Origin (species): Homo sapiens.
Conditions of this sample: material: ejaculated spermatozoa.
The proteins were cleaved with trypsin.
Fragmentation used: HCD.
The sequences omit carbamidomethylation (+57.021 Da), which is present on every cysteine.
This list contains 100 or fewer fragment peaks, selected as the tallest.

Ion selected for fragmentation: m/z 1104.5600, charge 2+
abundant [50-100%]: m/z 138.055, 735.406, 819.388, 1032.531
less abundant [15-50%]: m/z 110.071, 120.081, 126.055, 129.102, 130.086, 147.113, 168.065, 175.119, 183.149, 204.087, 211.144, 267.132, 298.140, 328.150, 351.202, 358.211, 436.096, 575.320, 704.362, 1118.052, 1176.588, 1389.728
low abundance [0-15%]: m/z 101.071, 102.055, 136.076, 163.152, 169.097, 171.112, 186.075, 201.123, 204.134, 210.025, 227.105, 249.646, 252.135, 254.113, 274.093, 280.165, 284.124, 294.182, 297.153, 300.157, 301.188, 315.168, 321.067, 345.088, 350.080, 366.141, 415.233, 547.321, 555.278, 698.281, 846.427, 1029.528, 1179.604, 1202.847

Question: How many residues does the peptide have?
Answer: Number of residues: 20.

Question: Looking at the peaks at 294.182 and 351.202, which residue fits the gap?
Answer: The observed gap, 57.020, agrees with the residue mass of glycine (G), 57.021.

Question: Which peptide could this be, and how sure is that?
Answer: KGELFEDPLFPAEPSSLGFK 99%

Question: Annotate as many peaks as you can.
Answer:
mz,ion
147.113,y1
294.182,y2
351.202,y3
735.406,y7
1032.531,y10
1179.604,y11
1389.728,y13
315.168,b3
575.320,b5
704.362,b6
819.388,b7
1029.528,b9
1176.588,b10
129.102,y1-H2O
130.086,y1-NH3
846.427,y8-H2O
169.097,b2-NH3
297.153,b3-H2O
298.140,b3-NH3
547.321,a5
171.112,internal-LG
183.149,internal-PL-CO
201.123,internal-SL
211.144,internal-PL
227.105,internal-EP
300.157,internal-GEL
358.211,internal-PLF
102.055,imm E
120.081,imm F

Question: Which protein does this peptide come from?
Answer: Calpain-11 (CAPN11, Q9UMQ6), residues 76 to 95.

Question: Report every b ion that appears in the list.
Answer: b3, b5, b6, b7, b9 and b10.

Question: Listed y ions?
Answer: y1, y2, y3, y7, y10, y11 and y13.